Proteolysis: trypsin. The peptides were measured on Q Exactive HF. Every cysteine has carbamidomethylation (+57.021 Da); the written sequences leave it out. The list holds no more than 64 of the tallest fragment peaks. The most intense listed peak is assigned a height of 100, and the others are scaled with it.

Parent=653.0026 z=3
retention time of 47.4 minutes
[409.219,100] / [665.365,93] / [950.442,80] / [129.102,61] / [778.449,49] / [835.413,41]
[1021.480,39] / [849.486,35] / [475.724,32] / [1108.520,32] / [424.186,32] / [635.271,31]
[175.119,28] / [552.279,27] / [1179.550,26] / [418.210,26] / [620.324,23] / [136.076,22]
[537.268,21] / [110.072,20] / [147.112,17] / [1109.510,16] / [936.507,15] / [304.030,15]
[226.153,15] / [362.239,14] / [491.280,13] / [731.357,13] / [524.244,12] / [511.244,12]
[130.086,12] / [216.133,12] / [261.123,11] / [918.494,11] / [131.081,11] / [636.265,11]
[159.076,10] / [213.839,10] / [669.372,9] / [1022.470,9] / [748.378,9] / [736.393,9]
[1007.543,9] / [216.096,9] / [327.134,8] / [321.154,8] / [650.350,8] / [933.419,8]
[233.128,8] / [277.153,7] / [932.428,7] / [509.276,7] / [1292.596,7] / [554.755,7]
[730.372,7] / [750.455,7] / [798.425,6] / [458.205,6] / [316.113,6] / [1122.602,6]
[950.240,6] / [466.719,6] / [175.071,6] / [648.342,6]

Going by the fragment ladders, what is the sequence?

Precursor: m/z 653.0026; charge: 3+; neutral mass: 1955.986 Da.

y series, read from the C-terminus, beginning at water plus a proton (19.018):
y1 147.112: +128.094 = K
y3 362.239: +215.127 = possibly K + S
y4 491.280: +129.041 = E
y5 620.324: +129.044 = E
y6 748.378: +128.054 = Q
y7 835.413: +87.035 = S
y8 950.442: +115.029 = maybe D
y9 1021.480: +71.038 = A
y10 1108.520: +87.040 = S
y11 1179.550: +71.030 = A
Gap from the last y ion to MH+: 777.44 = a gap, not read here

The b ladder begins at 1.007 (a proton) and is read from the N-terminus:
b2 226.153: +225.146 = possibly K + P
b4 552.279: +326.126 = maybe Y + Y
b5 665.365: +113.086 = L/I
b6 778.449: +113.084 = L/I
b7 849.486: +71.037 = A
b8 936.507: +87.021 = S
b9 1007.543: +71.036 = A

From these steps alone: <225.146><326.126>LLASA<115.029>SQEE<215.127>K. Any L could be I.

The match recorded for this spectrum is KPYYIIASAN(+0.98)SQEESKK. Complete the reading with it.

225.146: KP, 225.148 by calculation
326.126: YY, 326.127 by calculation
115.029: N(+0.98), 115.027 by calculation
215.127: SK, 215.127 by calculation
The peptide's calculated mass is 1955.984 Da.

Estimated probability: 99%
Annotation: {"665.365": "b5", "950.442": "y8", "129.102": "y1-H2O", "778.449": "b6", "835.413": "y7", "1021.480": "y9", "849.486": "b7", "475.724": "y8++", "1108.520": "y10", "424.186": "internal PYY", "552.279": "b4", "1179.550": "y11", "418.210": "y7++", "620.324": "y5", "136.076": "immonium Y", "537.268": "internal PYYI", "147.112": "y1", "936.507": "b8", "226.153": "b2", "362.239": "y3", "491.280": "y4", "731.357": "y6-NH3", "511.244": "y9++", "130.086": "y1-NH3", "216.133": "internal SK", "261.123": "internal PY", "918.494": "b8-H2O", "131.081": "internal AS-CO", "159.076": "internal AS", "748.378": "y6", "1007.543": "b9", "216.096": "internal SQ", "327.134": "internal YY", "650.350": "internal PYYII", "933.419": "y8-NH3", "233.128": "internal PY-CO", "277.153": "internal YI", "932.428": "y8-H2O", "554.755": "y10++", "730.372": "y6-H2O", "750.455": "a6", "466.719": "y8-H2O++", "648.342": "b5-NH3"}